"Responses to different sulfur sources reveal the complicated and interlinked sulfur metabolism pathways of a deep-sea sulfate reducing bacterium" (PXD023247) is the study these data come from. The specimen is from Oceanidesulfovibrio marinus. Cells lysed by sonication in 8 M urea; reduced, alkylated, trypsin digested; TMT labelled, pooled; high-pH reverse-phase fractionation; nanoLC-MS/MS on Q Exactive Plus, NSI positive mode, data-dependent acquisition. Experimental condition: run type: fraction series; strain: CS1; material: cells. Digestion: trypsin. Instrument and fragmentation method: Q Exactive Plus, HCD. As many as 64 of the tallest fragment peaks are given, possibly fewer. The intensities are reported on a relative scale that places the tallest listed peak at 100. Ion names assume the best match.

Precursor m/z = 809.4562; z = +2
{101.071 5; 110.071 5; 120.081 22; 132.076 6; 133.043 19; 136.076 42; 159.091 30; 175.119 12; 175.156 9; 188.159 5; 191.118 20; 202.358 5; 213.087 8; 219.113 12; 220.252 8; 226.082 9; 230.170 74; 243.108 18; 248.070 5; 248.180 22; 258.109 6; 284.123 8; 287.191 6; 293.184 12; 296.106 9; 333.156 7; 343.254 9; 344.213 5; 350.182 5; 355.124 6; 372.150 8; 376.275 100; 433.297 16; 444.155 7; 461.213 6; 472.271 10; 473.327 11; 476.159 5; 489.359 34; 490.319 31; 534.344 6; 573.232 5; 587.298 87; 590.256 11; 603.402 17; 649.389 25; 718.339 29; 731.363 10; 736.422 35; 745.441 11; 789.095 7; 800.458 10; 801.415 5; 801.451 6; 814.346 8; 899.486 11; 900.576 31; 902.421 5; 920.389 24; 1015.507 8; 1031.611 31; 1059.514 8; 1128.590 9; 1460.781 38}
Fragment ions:
mz,ion
376.28,y1 +K(+229.16)
433.30,y2 +G
490.32,y3 +G
603.40,y4 +L
900.58,y7 +PSI
1031.61,y8 +M
287.19,b1 +(+229.16)-G
344.21,b2 +G
472.27,b3 +Q
587.30,b4 +D
718.34,b5 +M
902.42,b7 +PS
1015.51,b8 +I
1128.59,b9 +L
101.07,imm Q
230.17,whole tag
Peptide matches:
1. (+229.16)-GGQDMPSILGGK(+229.16), firm
Mods: a TMT 6/10/11-plex tag on the N-terminus and a TMT 6/10/11-plex tag on K12
Molecular formula: C64[13C]8H122N16[15N]2O21S
Theoretical neutral mass: 1616.8962 Da
Mass error: +1.0 ppm
Source protein: Probable membrane transporter protein (DQK91_19330, A0A6P1ZB08)
Observed mass: 1616.898 Da
Cleavage: one end was not made by the enzyme